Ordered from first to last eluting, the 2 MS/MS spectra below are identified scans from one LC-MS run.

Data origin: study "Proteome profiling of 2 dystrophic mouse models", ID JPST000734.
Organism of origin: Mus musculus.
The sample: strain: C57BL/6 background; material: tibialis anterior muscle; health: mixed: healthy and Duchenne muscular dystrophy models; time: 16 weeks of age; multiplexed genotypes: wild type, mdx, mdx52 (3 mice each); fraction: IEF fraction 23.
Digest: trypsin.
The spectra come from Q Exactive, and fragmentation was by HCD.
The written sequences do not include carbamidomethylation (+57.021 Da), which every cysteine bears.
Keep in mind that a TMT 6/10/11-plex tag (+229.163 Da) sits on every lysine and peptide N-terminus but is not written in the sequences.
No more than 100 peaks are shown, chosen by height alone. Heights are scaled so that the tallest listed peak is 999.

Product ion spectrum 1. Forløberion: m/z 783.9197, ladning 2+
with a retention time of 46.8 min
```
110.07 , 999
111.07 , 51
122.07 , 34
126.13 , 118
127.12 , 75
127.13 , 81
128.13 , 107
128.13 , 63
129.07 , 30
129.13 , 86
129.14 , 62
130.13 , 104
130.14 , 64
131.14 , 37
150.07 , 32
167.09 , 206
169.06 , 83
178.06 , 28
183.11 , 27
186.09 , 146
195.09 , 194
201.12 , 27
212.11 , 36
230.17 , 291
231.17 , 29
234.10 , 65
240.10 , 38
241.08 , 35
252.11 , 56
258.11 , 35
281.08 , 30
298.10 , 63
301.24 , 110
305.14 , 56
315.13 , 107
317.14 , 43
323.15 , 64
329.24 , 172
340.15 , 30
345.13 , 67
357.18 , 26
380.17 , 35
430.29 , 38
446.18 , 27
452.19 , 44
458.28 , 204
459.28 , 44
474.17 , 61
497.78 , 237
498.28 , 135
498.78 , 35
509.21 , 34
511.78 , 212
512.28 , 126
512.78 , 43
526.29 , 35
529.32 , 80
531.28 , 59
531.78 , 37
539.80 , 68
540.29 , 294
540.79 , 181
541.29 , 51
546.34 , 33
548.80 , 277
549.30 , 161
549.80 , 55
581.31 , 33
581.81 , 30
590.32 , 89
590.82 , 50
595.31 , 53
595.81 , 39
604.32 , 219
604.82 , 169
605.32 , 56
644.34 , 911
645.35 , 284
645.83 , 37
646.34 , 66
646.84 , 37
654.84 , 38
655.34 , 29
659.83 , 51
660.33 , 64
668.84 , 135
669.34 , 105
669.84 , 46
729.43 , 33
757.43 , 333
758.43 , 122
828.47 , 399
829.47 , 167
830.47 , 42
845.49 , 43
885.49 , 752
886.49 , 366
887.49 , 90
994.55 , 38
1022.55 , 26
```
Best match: VEADLAGHGQEVL - high
Modified residues: only the fixed ones
Theoretical neutral mass: 1565.8252 Da
Precursor error: -0.2 ppm
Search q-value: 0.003
Precursor neutral mass: 1565.825 Da
Peptide ends: one end was not made by the enzyme
Annotation:
- immonium H, 110.07
- b4+, 644.34
- b7+, 885.49
- b6+, 828.47
- b7+ iso1, 886.49
- b5+, 757.43
- b9++, 540.29
- whole tag, 230.17
- b4+ iso1, 645.35
- b10++, 604.32
- b8++, 511.78
- GH-CO internal, 167.09
- b2+, 458.28
- GH internal, 195.09
- b9++ iso1, 540.79
- b1+, 329.24
- b10++ iso1, 604.82
- b6+ iso1, 829.47
- GQ internal, 186.09
- b11++, 668.84
- b8++ iso1, 512.28
- b5+ iso1, 758.43
- tag reporter, 126.13
- a1+, 301.24
- GQE internal, 315.13
- tag reporter, 128.13
- b11++ iso1, 669.34
- tag reporter, 130.13
- b7+ iso2, 887.49
- tag reporter, 129.13
- tag reporter, 127.13
- b3+, 529.32
- tag reporter, 127.12
- HGQ internal, 323.15
- tag reporter, 130.14
- b11-NH3++, 660.33
- tag reporter, 128.13
- tag reporter, 129.14
- b9-H2O++, 531.28
- GHG internal, 252.11
- b10++ iso2, 605.32
- b10-H2O++, 595.31
- b11-H2O++, 659.83
- b9++ iso2, 541.29
- immonium H iso1, 111.07
- b11++ iso2, 669.84
- b2+ iso1, 459.28
- HGQE internal, 452.19
- b8++ iso2, 512.78
- b6+ iso2, 830.47
- b10-H2O++ iso1, 595.81
- QE-H2O internal, 240.10
- a8+, 994.55
- a2+, 430.29
- b9-H2O++ iso1, 531.78
- tag reporter, 131.14
- GHGQ internal, 380.17
- QE internal, 258.11
- a5+, 729.43
- AG internal, 129.07
- whole tag iso1, 231.17
- QEV internal, 357.18
- b8+, 1022.55

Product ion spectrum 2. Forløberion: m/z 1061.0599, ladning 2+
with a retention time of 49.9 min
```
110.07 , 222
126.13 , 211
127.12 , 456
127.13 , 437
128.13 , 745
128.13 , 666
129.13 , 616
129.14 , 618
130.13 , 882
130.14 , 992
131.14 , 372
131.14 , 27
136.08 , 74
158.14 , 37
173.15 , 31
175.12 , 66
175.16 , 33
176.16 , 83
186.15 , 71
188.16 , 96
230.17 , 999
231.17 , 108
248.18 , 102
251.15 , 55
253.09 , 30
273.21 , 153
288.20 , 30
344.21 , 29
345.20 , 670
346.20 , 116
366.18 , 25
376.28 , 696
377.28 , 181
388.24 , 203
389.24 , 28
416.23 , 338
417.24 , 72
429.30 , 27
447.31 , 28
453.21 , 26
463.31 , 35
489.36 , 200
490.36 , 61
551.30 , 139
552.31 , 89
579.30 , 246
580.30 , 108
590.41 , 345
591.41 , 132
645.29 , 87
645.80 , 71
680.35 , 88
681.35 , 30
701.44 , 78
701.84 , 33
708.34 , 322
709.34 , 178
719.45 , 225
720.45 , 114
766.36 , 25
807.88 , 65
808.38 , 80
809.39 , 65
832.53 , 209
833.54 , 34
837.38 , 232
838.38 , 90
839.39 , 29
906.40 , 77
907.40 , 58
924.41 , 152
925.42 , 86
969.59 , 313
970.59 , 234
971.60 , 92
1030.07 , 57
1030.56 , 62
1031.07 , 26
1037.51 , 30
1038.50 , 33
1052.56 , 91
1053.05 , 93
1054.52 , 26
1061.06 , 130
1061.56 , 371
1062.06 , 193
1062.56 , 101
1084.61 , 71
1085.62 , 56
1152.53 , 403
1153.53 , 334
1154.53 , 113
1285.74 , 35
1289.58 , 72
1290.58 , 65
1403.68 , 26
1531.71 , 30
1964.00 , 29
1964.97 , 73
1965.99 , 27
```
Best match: N[Deamidated]AYEESLDHLETLK - high
Modified residues: deamidation on N1
Theoretical neutral mass: 2120.1043 Da
Precursor error: +0.4 ppm
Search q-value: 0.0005
Precursor neutral mass: 2120.105 Da
Annotation:
- whole tag, 230.17
- tag reporter, 130.14
- tag reporter, 130.13
- tag reporter, 128.13
- y1+, 376.28
- b1+, 345.20
- tag reporter, 128.13
- tag reporter, 129.14
- tag reporter, 129.13
- tag reporter, 127.12
- tag reporter, 127.13
- b8+, 1152.53
- tag reporter, 131.14
- y3+, 590.41
- b2+, 416.23
- b8+ iso1, 1153.53
- b4+, 708.34
- y6+, 969.59
- b3+, 579.30
- y6+ iso1, 970.59
- b5+, 837.38
- y4+, 719.45
- immonium H, 110.07
- tag reporter, 126.13
- y5+, 832.53
- a2+, 388.24
- y2+, 489.36
- y1+ iso1, 377.28
- b4+ iso1, 709.34
- b6+, 924.41
- a3+, 551.30
- y3+ iso1, 591.41
- p++, 1061.06
- b1+ iso1, 346.20
- y4+ iso1, 720.45
- b8+ iso2, 1154.53
- b3+ iso1, 580.30
- whole tag iso1, 231.17
- y6+ iso2, 971.60
- b5+ iso1, 838.38
- a3+ iso1, 552.31
- a4+, 680.35
- b9++, 645.29
- b6+ iso1, 925.42
- b12-H2O++ iso1, 808.38
- y4-H2O+, 701.44
- b6-H2O+, 906.40
- immonium Y, 136.08
- b2+ iso1, 417.24
- b9+, 1289.58
- y7+, 1084.61
- b9++ iso1, 645.80
- b9+ iso1, 1290.58
- b12-H2O++, 807.88
- a5+, 809.39
- y2+ iso1, 490.36
- b6-H2O+ iso1, 907.40
- y7+ iso1, 1085.62
- HL internal, 251.15
- y5+ iso1, 833.54
- b7+ iso1, 1038.50
- b10++, 701.84
- a4+ iso1, 681.35
- b11+, 1531.71
- b7+, 1037.51
- DH internal, 253.09
- b5+ iso2, 839.39
- a2+ iso1, 389.24
- tag reporter, 131.14
- SLDH internal, 453.21
- LDH internal, 366.18
- b11++, 766.36